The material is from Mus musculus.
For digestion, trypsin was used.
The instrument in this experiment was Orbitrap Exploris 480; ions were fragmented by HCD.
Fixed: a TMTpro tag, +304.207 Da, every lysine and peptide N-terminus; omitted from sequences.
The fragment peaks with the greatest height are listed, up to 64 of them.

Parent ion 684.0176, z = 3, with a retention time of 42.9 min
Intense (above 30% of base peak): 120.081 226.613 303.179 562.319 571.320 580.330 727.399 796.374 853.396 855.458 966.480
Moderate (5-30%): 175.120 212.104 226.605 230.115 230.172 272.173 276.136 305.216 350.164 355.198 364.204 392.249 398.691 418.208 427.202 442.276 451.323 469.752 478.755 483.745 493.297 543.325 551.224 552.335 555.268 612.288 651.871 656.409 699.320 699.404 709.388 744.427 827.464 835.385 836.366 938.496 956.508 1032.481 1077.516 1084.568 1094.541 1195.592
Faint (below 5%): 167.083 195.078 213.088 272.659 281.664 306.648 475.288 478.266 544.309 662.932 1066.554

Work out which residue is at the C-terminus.
R = arginine.

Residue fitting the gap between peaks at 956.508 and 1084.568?
The difference is 128.060, which corresponds to glutamine (Q), residue mass 128.059.

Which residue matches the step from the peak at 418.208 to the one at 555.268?
The gap equals 137.060 and corresponds to histidine (H), which has a residue mass of 137.059.

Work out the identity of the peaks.
  175.120 y1
  303.179 y3
  418.208 y4
  555.268 y5
  612.288 y6
  306.648 y6^2
  699.320 y7
  350.164 y7^2
  796.374 y8
  398.691 y8^2
  853.396 y9
  427.202 y9^2
  966.480 y10
  483.745 y10^2
  1094.541 y11
  1195.592 y12
  392.249 b1
  493.297 b2
  580.330 b3
  727.399 b4
  855.458 b5
  956.508 b6
  1084.568 b7
  835.385 y9-H2O
  836.366 y9-NH3
  1077.516 y11-NH3
  475.288 b2-H2O
  562.319 b3-H2O
  709.388 b4-H2O
  938.496 b6-H2O
  1066.554 b7-H2O
  552.335 a3
  699.404 a4
  827.464 a5
  212.104 int. QT-H2O
  230.115 int. QT
  276.136 int. FQ
  355.198 int. LGPS
  120.081 imm(F)
  305.216 tag ion

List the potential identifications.
STSFQTQLGPSGHDAGR (99%)

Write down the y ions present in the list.
y1, y3, y4, y5, y6, y7, y8, y9, y10, y11 and y12.